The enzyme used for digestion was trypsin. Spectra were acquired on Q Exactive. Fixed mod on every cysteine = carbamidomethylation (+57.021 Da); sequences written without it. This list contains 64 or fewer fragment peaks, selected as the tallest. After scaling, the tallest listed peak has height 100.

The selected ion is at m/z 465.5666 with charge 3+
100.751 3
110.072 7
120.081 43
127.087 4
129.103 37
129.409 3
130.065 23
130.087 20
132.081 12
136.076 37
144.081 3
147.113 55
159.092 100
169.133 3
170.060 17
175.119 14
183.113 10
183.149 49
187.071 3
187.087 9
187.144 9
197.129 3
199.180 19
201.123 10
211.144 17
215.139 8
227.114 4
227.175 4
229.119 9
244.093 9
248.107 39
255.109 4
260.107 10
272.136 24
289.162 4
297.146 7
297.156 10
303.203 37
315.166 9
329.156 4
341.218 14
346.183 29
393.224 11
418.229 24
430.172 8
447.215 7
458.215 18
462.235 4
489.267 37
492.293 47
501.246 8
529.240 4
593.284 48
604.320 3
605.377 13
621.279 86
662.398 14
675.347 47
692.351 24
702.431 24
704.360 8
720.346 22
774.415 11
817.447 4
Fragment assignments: {"129.103": "y1-H2O", "130.087": "y1-NH3", "136.076": "Y immonium", "147.113": "y1", "159.092": "W immonium", "187.071": "int. AD", "244.093": "int. ADG", "255.109": "b2-NH3", "272.136": "b2", "303.203": "y3", "418.229": "y4", "430.172": "int. WADG", "458.215": "b3", "489.267": "y5", "593.284": "a4", "621.279": "b4", "675.347": "y6", "692.351": "a5", "720.346": "b5", "774.415": "y7"}
Putative peptide: RDWYVWADGVK (0.99)
PTMs: none | Calculated monoisotopic mass: 1393.6779 Da | Error: +0.1 ppm | Matched intensity: 54% | Cleavages seen: 8 of 10 | Neutral mass: 1393.678 Da | Order not shown by the fragments: R1-D2, G9-V10